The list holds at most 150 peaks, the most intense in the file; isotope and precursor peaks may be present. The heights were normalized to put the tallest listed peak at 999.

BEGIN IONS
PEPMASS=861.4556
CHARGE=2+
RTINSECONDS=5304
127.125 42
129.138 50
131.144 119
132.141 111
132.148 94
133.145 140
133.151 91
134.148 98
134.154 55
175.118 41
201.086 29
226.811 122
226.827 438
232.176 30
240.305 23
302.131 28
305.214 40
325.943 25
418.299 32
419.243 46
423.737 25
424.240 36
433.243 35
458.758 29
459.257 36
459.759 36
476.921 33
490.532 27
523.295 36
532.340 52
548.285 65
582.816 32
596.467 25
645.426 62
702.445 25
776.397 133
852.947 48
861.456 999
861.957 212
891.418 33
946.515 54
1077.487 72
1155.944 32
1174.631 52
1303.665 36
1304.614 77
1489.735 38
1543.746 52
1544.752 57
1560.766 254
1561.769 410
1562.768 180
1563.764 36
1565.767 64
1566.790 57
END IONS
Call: (+304.21)-LNIGEDVEEMLR
Probability: 99%
Molecular formula: C67[13C]7H125N17[15N]2O25S
Calculated monoisotopic mass: 1720.8990 Da
Share of listed intensity explained: 56%
Bonds covered: 9 of 11
Observed mass: 1720.897 Da
Order taken from the database: V7-E8, M10-L11
Peak identities:
| m/z | ion |
|---|---|
| 127.125 | reporter ion |
| 129.138 | reporter ion |
| 131.144 | reporter ion |
| 132.141 | reporter ion |
| 132.148 | reporter ion |
| 133.145 | reporter ion |
| 133.151 | reporter ion |
| 134.148 | reporter ion |
| 134.154 | reporter ion |
| 175.118 | y1 |
| 305.214 | intact tag |
| 418.299 | b1 |
| 419.243 | y3 |
| 532.340 | b2 |
| 548.285 | y4 |
| 645.426 | b3 |
| 702.445 | b4 |
| 776.397 | y6 |
| 852.947 | parent-NH3^2 |
| 861.456 | parent^2 |
| 861.957 | parent^2 iso1 |
| 891.418 | y7 |
| 946.515 | b6 |
| 1077.487 | y9 |
| 1174.631 | b8 |
| 1303.665 | b9 |
| 1304.614 | y11 |

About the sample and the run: The proteins were cleaved with trypsin. Spectra were acquired on Orbitrap Fusion Lumos.